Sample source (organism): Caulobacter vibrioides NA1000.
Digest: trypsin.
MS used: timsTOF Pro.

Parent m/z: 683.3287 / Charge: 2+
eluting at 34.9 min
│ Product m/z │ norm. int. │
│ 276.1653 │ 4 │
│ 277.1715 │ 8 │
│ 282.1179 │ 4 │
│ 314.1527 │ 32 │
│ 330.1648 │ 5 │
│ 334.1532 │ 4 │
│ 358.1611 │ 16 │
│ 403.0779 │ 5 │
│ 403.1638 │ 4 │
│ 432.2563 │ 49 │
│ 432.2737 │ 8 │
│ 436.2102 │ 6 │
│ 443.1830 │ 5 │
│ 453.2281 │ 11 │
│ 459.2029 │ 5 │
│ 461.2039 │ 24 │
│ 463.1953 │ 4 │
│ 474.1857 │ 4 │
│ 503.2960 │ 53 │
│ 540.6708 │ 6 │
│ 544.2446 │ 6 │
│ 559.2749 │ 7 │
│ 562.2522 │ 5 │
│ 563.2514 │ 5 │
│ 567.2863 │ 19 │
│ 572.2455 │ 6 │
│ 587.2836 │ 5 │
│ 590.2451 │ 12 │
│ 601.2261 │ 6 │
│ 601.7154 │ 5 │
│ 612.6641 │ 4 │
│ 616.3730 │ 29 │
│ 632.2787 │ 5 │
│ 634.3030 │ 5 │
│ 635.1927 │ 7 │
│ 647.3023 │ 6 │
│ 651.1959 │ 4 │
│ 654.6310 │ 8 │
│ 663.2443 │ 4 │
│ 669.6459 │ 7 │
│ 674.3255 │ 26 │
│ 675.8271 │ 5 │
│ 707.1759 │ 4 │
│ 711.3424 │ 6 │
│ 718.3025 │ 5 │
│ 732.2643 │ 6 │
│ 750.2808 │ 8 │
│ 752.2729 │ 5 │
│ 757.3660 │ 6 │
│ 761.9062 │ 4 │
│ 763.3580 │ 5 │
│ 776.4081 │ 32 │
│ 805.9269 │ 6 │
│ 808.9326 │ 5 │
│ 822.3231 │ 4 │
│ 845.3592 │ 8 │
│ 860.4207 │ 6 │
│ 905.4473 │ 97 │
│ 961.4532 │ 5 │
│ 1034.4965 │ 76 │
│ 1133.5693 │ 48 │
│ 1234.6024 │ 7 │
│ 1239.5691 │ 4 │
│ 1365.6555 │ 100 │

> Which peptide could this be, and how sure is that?
MTVEEC(cam)LAGVTR, 99%

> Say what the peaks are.
276.1653 y2, 432.2563 y4, 503.2960 y5, 616.3730 y6, 776.4081 y7, 905.4473 y8, 453.2281 y8(2+), 1034.4965 y9, 1133.5693 y10, 567.2863 y10(2+), 1234.6024 y11, 461.2039 b4, 590.2451 b5, 750.2808 b6, 314.1527 b3-H2O, 572.2455 b5-H2O, 732.2643 b6-H2O, 845.3592 b7-H2O, 562.2522 a5, 674.3255 parent-H2O(2+), 1365.6555 parent, 330.1648 int. TVE, 358.1611 int. VEE, 403.1638 int. EC(cam)L

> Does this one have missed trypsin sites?
No.

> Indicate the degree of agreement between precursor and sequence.
The theoretical value, m/z 683.3287, yields a relative error of 0.0 ppm.

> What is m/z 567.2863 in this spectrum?
The annotation at m/z 567.2863 is y10(2+), which stands for the last 10 residues (VEECLAGVTR), charge 2+.

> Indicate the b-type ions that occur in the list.
b4, b5 and b6.